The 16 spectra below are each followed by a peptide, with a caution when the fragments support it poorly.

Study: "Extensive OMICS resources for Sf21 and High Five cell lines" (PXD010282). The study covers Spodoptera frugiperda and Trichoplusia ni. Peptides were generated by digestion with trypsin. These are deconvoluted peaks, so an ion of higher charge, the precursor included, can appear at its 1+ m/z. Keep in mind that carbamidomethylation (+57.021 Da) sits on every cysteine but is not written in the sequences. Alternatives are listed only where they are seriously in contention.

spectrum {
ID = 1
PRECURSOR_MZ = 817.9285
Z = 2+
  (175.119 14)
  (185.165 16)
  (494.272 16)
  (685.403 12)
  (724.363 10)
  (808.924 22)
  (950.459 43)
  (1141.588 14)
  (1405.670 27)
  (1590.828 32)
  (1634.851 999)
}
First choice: VIGTASRPETEAFTR
Posterior probability: 0.90
Peak assignments: 175.119: y(1), 494.272: y(4), 724.363: y(6), 950.459: y(8), 685.403: b(7), 1141.588: b(11), 1405.670: y(13)-17, 185.165: a(2), 808.924: parent-18^2, 1634.851: parent

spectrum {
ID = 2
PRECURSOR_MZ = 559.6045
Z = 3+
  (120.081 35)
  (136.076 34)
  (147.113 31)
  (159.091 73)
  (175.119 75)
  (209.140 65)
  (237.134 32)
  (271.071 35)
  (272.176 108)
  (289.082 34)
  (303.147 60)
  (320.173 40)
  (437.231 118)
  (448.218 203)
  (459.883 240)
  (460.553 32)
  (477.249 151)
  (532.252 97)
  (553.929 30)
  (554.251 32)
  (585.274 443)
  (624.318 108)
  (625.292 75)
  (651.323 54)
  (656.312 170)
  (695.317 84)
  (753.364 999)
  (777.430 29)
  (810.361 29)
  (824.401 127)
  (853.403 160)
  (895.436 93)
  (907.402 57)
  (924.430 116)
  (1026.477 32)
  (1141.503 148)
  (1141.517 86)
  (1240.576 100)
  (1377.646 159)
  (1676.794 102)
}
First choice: WLHVDMAAPAHSGER
Posterior probability: 0.99
Peak assignments: 175.119: y(1), 448.218: y(4), 585.274: y(5), 656.312: y(6), 753.364: y(7), 824.401: y(8), 895.436: y(9), 1026.477: y(10), 1141.503: y(11), 1240.576: y(12), 1377.646: y(13), 459.883: y(13)^3, 437.231: b(3), 651.323: b(5), 853.403: b(7), 924.430: b(8), 272.176: a(2), 553.929: parent-17^3, 1676.794: parent, 209.140: internal-HV-28, 237.134: internal-HV, 159.091: imm. W

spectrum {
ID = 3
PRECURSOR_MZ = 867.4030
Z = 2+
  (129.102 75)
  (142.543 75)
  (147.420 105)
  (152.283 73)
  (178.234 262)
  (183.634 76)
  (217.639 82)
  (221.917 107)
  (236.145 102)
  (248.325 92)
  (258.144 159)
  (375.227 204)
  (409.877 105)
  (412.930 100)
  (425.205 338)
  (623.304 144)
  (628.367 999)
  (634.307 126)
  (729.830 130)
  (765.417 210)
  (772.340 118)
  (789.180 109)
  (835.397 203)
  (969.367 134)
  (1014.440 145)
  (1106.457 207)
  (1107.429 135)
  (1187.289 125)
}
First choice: [Gln->pyro-Glu]-QVVDMM[Oxidation]EHHPGVVEK
Posterior probability: 0.55
Other candidates: [Gln->pyro-Glu]-QVVDM[Oxidation]MEHHPGVVEK - 0.35
Peak assignments, assuming the first: 375.227: y(3), 628.367: y(6), 765.417: y(7), 425.205: b(4), 969.367: b(8), 1106.457: b(9), 729.830: b(13)^2, 129.102: y(1)-18, 258.144: y(2)-18

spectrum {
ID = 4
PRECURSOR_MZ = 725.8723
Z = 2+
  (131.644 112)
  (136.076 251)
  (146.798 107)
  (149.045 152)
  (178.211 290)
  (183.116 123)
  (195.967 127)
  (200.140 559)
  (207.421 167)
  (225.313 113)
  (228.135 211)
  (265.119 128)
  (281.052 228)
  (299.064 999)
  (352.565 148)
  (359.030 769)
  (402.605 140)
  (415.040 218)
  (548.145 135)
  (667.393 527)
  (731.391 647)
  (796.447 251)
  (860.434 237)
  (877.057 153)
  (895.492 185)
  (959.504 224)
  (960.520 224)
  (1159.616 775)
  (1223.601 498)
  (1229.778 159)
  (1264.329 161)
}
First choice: QVTYVEPM[Oxidation]GGVVR
Posterior probability: 0.90
Peak assignments: 731.391: y(7), 860.434: y(8), 959.504: y(9), 228.135: b(2), 667.393: y(7)-64, 1159.616: y(11)-64, 200.140: a(2), 136.076: imm. Y

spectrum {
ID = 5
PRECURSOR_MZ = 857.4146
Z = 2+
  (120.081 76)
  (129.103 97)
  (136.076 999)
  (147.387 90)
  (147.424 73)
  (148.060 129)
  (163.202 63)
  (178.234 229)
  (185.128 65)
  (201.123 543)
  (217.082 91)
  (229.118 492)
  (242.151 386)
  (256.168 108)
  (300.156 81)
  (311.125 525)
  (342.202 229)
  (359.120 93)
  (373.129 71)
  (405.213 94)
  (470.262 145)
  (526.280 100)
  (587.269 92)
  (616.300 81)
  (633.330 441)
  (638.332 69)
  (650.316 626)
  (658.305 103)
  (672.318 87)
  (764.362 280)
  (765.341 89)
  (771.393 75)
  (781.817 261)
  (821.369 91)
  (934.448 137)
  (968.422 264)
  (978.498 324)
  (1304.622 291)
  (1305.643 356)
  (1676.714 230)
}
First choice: DIIQYIADKEDVYE
Posterior probability: 0.99
Peak assignments: 148.060: y(1), 311.125: y(2), 968.422: y(8), 229.118: b(2), 342.202: b(3), 470.262: b(4), 633.330: b(5), 1304.622: b(11), 765.341: y(6)-17, 616.300: b(5)-17, 201.123: a(2), 185.128: internal-IA, 242.151: internal-IQ, 300.156: internal-IAD, 405.213: internal-IQY, 136.076: imm. Y

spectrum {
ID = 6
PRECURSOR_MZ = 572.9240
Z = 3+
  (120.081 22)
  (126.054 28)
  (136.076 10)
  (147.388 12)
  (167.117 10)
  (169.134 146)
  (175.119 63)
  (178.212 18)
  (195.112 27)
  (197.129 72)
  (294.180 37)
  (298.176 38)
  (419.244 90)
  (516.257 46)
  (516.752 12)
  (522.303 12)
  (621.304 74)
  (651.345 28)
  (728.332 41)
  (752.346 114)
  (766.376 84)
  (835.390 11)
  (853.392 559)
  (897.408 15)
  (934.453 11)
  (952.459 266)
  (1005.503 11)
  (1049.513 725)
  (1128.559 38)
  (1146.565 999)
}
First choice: DSVQTAM[Oxidation]AMDESLFR
Posterior probability: 0.80
Other candidates: DSVQTAMAM[Oxidation]DESLFR - 0.10
Peak assignments, assuming the first: 175.119: y(1), 522.303: y(4), 651.345: y(5), 766.376: y(6), 897.408: y(7), 120.081: imm. F

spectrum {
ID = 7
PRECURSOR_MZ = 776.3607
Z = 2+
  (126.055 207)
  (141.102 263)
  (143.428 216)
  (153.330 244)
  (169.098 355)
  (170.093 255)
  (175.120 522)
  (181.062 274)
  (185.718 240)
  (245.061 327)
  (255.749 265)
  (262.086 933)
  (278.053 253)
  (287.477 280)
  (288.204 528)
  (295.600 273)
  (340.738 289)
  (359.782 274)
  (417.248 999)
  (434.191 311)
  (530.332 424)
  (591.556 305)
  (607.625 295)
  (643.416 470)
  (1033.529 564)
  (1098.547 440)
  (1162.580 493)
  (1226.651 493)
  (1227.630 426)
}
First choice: NM[Oxidation]QEQM[Oxidation]DILELR
Posterior probability: 0.99
Peak assignments: 175.120: y(1), 288.204: y(2), 417.248: y(3), 530.332: y(4), 643.416: y(5), 1033.529: y(8), 1162.580: y(9), 262.086: b(2), 245.061: b(2)-17

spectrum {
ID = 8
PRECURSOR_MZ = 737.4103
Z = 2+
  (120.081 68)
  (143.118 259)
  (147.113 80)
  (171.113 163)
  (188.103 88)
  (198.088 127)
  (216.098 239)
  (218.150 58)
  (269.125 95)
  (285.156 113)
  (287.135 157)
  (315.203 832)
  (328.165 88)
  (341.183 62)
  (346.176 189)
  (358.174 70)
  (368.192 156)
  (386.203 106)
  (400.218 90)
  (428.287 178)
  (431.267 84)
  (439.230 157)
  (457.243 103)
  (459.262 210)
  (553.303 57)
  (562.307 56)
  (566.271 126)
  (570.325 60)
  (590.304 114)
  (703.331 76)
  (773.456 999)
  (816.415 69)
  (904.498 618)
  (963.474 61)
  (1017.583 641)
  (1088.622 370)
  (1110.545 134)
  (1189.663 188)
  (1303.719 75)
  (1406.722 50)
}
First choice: AVNTALMPTFLPAK
Posterior probability: 0.99
Peak assignments: 147.113: y(1), 218.150: y(2), 315.203: y(3), 428.287: y(4), 773.456: y(7), 904.498: y(8), 1017.583: y(9), 1088.622: y(10), 1189.663: y(11), 1303.719: y(12), 171.113: b(2), 285.156: b(3), 386.203: b(4), 457.243: b(5), 570.325: b(6), 368.192: b(4)-18, 439.230: b(5)-18, 553.303: b(6)-17, 143.118: a(2), 188.103: internal-NT-28, 198.088: internal-NT-18, 216.098: internal-NT, 269.125: internal-NTA-18, 287.135: internal-NTA, 328.165: internal-PTF-18, 346.176: internal-PTF, 400.218: internal-NTAL, 459.262: internal-PTFL, 120.081: imm. F

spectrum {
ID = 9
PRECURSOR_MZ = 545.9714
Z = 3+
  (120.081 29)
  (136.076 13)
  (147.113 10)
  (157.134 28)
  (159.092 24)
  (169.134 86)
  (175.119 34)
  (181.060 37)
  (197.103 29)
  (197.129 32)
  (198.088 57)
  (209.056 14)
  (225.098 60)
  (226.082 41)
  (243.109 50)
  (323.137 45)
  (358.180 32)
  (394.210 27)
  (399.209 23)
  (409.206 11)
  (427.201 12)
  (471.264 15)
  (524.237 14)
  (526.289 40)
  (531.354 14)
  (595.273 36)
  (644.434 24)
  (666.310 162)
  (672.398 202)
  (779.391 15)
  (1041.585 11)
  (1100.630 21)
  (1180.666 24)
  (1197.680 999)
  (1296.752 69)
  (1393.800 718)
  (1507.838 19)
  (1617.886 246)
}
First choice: QNPVPSLLDMPIRR
Posterior probability: 0.99
Peak assignments: 175.119: y(1), 672.398: y(5), 1100.630: y(9), 1197.680: y(10), 1296.752: y(11), 1393.800: y(12), 1507.838: y(13), 243.109: b(2), 225.098: b(2)-18, 226.082: b(2)-17, 323.137: b(3)-17, 169.134: internal-PV-28, 197.129: internal-PV, 526.289: internal-PSLLD

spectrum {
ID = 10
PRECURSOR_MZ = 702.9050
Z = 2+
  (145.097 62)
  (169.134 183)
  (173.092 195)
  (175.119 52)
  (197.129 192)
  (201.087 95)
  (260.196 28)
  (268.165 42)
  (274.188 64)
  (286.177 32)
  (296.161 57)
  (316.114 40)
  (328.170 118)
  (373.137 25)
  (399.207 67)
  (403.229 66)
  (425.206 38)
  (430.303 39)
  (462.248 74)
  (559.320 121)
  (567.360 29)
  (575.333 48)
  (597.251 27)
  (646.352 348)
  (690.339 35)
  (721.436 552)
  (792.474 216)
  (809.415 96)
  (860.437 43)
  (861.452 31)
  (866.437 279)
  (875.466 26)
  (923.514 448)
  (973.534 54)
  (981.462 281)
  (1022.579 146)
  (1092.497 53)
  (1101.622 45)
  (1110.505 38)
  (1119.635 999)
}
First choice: TAIPVMAPGHGIIK
Posterior probability: 0.99
Peak assignments: 260.196: y(2), 430.303: y(4), 567.360: y(5), 721.436: y(7), 792.474: y(8), 923.514: y(9), 1022.579: y(10), 1119.635: y(11), 173.092: b(2), 286.177: b(3), 268.165: b(3)-18, 145.097: a(2), 169.134: internal-PV-28, 197.129: internal-PV, 328.170: internal-PVM, 399.207: internal-PVMA, 462.248: internal-PGHGI, 575.333: internal-PGHGII

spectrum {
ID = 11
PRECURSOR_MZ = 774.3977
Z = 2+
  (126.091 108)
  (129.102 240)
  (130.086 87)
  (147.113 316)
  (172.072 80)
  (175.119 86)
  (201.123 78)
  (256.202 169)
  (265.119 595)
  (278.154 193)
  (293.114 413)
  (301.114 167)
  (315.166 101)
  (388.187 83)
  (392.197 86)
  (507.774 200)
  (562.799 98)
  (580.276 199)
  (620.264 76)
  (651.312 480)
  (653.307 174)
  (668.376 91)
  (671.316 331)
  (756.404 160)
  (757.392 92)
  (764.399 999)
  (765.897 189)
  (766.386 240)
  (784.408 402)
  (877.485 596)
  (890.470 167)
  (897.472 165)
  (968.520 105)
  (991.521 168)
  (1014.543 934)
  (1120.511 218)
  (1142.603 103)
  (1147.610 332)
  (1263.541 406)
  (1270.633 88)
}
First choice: EYLQHLLASTNMK
Posterior probability: 0.99
Peak assignments: 147.113: y(1), 278.154: y(2), 392.197: y(3), 580.276: y(5), 651.312: y(6), 764.399: y(7), 877.485: y(8), 1014.543: y(9), 507.774: y(9)^2, 1142.603: y(10), 293.114: b(2), 671.316: b(5), 784.408: b(6), 968.520: b(8), 1270.633: b(11), 129.102: y(1)-18, 130.086: y(1)-17, 562.799: y(10)-18^2, 388.187: b(3)-18, 653.307: b(5)-18, 766.386: b(6)-18, 265.119: a(2), 756.404: a(6), 765.897: parent-17^2

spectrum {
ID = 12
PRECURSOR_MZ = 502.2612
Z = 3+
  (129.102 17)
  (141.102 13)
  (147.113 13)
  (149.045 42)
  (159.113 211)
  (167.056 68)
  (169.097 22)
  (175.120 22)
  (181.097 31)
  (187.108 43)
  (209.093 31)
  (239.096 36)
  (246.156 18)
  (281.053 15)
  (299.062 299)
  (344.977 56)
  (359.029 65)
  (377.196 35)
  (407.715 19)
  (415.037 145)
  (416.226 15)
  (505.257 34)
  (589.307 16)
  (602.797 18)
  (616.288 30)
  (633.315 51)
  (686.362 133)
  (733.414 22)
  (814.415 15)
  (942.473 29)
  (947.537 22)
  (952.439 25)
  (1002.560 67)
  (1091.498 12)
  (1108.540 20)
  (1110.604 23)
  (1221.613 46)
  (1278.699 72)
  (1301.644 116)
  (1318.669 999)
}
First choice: SVPLRGFDQQMAR
Posterior probability: 0.99
Peak assignments: 175.120: y(1), 246.156: y(2), 377.196: y(3), 505.257: y(4), 633.315: y(5), 952.439: y(8), 1108.540: y(9), 1221.613: y(10), 1318.669: y(11), 187.108: b(2), 616.288: y(5)-17, 1091.498: y(9)-17, 602.797: y(10)-17^2, 1301.644: y(11)-17, 169.097: b(2)-18, 159.113: a(2), 686.362: internal-PLRGFD

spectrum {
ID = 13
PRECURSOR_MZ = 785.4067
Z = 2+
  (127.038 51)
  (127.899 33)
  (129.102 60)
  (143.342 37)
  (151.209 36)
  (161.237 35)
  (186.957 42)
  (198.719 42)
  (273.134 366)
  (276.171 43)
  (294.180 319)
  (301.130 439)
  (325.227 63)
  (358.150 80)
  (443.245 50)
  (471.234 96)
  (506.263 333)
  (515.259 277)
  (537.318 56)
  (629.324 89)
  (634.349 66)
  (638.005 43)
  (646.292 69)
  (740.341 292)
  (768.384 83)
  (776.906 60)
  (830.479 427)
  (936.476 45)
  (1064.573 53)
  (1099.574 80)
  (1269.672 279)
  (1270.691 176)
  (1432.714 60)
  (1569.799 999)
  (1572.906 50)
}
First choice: HYGIGPDPVKPDFK
Posterior probability: 0.99
Peak assignments: 294.180: y(2), 506.263: y(4), 634.349: y(5), 830.479: y(7), 1099.574: y(10), 1269.672: y(12), 301.130: b(2), 358.150: b(3), 471.234: b(4), 740.341: b(7), 936.476: b(9), 1064.573: b(10), 129.102: y(1)-18, 276.171: y(2)-18, 273.134: a(2), 776.906: parent-17^2, 1569.799: parent

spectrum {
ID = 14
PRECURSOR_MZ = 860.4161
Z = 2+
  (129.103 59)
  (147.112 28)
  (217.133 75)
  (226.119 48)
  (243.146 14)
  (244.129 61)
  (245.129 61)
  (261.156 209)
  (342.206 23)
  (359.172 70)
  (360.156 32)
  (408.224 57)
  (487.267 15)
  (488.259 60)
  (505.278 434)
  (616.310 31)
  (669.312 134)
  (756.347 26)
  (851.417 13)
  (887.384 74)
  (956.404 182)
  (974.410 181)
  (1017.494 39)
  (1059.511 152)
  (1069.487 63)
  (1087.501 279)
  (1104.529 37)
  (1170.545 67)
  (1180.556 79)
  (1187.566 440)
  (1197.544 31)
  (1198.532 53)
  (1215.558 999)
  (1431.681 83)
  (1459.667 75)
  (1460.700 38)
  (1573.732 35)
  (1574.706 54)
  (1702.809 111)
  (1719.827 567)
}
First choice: RPNWDSMSLQPFNK
Posterior probability: 0.99
Peak assignments: 147.112: y(1), 261.156: y(2), 408.224: y(3), 505.278: y(4), 669.312: b(5), 756.347: b(6), 887.384: b(7), 974.410: b(8), 1087.501: b(9), 1215.558: b(10), 1459.667: b(12), 1573.732: b(13), 129.103: y(1)-18, 243.146: y(2)-18, 244.129: y(2)-17, 487.267: y(4)-18, 616.310: y(5)-17, 956.404: b(8)-18, 1069.487: b(9)-18, 1197.544: b(10)-18, 1198.532: b(10)-17, 1059.511: a(9), 1187.566: a(10), 1431.681: a(12), 851.417: parent-18^2, 1719.827: parent, 217.133: internal-PF-28, 226.119: internal-QP, 245.129: internal-PF, 359.172: internal-PFN

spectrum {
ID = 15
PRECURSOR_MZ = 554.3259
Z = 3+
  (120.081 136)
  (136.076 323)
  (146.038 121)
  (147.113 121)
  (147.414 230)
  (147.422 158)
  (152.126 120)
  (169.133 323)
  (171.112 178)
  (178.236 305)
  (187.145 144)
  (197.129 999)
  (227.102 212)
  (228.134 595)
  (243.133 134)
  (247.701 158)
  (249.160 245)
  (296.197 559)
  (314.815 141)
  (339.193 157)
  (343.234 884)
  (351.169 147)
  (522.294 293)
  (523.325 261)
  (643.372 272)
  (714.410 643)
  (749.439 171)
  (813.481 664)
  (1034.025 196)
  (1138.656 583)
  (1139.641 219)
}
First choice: VQPVVPEVVANSVPVK
Posterior probability: 0.90
Peak assignments: 147.113: y(1), 343.234: y(3), 643.372: y(6), 714.410: y(7), 813.481: y(8), 1138.656: y(11), 228.134: b(2), 523.325: b(5), 169.133: internal-PV-28, 171.112: internal-VA, 197.129: internal-PV, 227.102: internal-PE, 296.197: internal-PVV, 522.294: internal-PVVPE

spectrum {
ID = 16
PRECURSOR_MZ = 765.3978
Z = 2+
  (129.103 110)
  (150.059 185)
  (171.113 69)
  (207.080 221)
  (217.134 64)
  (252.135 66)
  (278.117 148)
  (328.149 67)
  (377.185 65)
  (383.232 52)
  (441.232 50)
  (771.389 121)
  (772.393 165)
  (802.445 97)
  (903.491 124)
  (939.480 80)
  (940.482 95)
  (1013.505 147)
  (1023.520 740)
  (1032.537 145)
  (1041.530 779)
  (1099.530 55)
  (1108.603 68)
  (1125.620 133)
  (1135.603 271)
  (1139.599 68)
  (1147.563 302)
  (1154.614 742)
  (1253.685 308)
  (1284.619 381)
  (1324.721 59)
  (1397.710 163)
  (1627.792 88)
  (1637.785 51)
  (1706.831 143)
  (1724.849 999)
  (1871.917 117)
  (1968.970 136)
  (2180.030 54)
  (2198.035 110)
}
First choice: IKEGVEDPATIVAGM
Posterior probability: 0.90
Peak assignments: 150.059: y(1), 207.080: y(2), 278.117: y(3), 377.185: y(4), 771.389: b(7), 939.480: b(9), 1135.603: b(11)-18, 940.482: b(9) isotope